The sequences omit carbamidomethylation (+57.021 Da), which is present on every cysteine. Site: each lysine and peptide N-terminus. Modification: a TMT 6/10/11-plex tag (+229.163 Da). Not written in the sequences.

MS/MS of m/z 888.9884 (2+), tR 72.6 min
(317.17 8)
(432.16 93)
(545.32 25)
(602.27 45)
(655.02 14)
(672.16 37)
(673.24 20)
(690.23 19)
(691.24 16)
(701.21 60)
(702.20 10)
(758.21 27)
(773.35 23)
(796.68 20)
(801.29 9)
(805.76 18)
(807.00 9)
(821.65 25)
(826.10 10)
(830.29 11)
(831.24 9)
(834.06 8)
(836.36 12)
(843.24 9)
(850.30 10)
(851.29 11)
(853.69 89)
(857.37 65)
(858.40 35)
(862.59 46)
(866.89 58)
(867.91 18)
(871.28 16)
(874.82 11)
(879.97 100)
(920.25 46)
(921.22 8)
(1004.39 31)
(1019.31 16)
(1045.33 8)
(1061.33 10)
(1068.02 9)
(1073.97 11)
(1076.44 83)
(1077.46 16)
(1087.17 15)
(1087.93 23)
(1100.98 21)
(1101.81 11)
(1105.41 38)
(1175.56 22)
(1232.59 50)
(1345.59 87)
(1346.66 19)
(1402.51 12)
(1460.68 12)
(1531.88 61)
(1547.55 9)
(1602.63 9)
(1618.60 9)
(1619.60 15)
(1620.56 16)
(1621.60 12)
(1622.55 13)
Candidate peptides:
1. SDLGVGVFTPTVEAR: high, 99%
Chemical formula: C76[13C]4H130N19[15N]O25 | Error: +0.1 ppm | Share of listed intensity explained: 61% | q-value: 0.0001 | Protein's organism: Mus musculus | Order not fixed by the main ion series: P10-V12
Fragment annotation:
  317.17 b1
  432.16 b2
  545.32 b3
  602.27 b4
  672.16 y6
  701.21 b5
  702.20 b5+i
  758.21 b6
  773.35 y7
  857.37 b7
  858.40 b7+i
  879.97 prec-H2O(2+)
  920.25 y8
  921.22 y8+i
  1004.39 b8
  1019.31 y9
  1076.44 y10
  1077.46 y10+i
  1105.41 b9
  1175.56 y11
  1232.59 y12
  1345.59 y13
  1346.66 y13+i
  1402.51 b12
  1460.68 y14
  1531.88 b13
  1602.63 b14

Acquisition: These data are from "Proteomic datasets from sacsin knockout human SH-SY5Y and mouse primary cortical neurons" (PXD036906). Derived from Mus musculus. The digestion used trypsin. Fragmentation mode: CID. Fragment m/z values are accurate only to about 0.5.